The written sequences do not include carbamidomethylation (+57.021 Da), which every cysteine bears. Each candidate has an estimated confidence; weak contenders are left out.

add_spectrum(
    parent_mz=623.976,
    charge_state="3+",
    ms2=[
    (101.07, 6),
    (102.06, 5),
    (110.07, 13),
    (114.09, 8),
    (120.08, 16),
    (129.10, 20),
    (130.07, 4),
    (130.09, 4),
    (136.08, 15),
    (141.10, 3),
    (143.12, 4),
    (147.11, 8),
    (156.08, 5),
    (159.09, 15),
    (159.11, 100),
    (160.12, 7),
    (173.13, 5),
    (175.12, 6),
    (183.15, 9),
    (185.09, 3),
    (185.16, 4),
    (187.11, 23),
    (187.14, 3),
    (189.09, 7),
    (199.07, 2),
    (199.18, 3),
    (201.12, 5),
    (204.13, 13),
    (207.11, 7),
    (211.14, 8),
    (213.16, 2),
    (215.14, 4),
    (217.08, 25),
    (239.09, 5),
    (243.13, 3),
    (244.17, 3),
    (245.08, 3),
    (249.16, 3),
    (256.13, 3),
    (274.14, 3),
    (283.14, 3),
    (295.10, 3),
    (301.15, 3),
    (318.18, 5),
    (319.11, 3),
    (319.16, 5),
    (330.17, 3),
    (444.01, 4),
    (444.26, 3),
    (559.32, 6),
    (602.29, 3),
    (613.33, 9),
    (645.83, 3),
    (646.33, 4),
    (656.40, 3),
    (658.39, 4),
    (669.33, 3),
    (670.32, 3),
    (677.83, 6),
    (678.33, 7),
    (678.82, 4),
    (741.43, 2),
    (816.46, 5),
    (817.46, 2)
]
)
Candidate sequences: unknown
Neutral mass: 1868.906 Da

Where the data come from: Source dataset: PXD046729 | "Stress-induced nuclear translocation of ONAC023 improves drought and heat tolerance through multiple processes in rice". The sample material stems from Oryza sativa. Recorded for this sample: strain: Zhonghua 11 (japonica); material: seedlings; extract: anti-FLAG immunoprecipitation, in-gel trypsin digest. Which instrument? LTQ Orbitrap Velos. MS2 resolution: low (0.5 m/z tolerance).